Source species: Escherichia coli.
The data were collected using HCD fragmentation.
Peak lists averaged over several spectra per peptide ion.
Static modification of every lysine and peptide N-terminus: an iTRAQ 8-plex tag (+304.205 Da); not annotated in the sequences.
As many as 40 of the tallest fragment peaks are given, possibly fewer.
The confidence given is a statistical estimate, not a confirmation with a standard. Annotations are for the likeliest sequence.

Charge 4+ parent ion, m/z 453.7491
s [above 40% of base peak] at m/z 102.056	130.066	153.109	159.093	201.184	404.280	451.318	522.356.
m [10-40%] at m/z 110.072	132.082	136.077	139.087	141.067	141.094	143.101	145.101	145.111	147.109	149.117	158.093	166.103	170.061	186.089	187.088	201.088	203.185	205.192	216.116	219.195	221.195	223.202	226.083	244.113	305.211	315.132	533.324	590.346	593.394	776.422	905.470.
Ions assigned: [(451.318, "y1+ +K"), (522.356, "y2+ +A"), (593.394, "y3+ +A"), (404.280, "b1+ +V"), (533.324, "b2+ +E"), (590.346, "b3+ +G"), (776.422, "b4+ +W"), (905.470, "b5+ +E"), (315.132, "int. ENA"), (102.056, "imm(E)"), (159.093, "imm(W)"), (305.211, "intact tag")]
Candidates:
#1 VEGWENAEAAK: 99%
Molecular formula: C66[13C]14H126N20[15N]2O25; Backbone bonds with an ion: 8 of 10; Species: Escherichia coli; Residues the ladder does not order: N6-E8